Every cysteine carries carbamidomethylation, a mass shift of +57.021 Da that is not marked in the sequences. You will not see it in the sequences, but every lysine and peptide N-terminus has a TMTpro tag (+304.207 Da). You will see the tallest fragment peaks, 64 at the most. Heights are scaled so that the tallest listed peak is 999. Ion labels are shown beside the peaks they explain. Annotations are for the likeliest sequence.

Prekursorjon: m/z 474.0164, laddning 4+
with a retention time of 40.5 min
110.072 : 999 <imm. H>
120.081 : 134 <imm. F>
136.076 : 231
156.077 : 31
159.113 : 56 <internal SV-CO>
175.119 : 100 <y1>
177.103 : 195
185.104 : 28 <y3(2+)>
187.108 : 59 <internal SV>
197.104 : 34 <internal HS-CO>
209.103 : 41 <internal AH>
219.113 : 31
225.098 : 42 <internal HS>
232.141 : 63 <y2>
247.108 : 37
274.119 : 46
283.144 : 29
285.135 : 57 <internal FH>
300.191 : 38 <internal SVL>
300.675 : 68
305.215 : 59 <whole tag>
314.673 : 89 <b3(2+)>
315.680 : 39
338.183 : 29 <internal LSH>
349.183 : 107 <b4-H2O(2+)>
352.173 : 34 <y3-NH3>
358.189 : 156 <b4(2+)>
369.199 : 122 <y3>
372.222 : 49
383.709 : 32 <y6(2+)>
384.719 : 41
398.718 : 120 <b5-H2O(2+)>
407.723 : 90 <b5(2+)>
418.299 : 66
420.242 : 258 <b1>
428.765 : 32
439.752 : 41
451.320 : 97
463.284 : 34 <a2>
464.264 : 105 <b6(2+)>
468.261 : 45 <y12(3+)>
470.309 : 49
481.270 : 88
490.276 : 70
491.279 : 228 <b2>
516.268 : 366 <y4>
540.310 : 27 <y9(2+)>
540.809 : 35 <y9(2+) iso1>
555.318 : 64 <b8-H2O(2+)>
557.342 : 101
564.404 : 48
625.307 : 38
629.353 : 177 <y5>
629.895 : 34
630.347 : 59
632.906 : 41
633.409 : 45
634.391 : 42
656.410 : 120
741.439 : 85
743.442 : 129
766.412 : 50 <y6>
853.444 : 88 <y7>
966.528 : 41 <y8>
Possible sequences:
#1 DAHSVLLSHIFHGR (0.99)
Elemental formula: C79[13C]7H134N24[15N]2O22 | Theoretical neutral mass: 1892.0342 Da | Precursor mass error: +1.2 ppm | Explained intensity: 67% | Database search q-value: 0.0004 | Protein's organism: Homo sapiens | Order not fixed by the main ion series: none

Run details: Organism: Homo sapiens. Enzymatic digestion was performed using trypsin. Acquired on Q Exactive HF with HCD.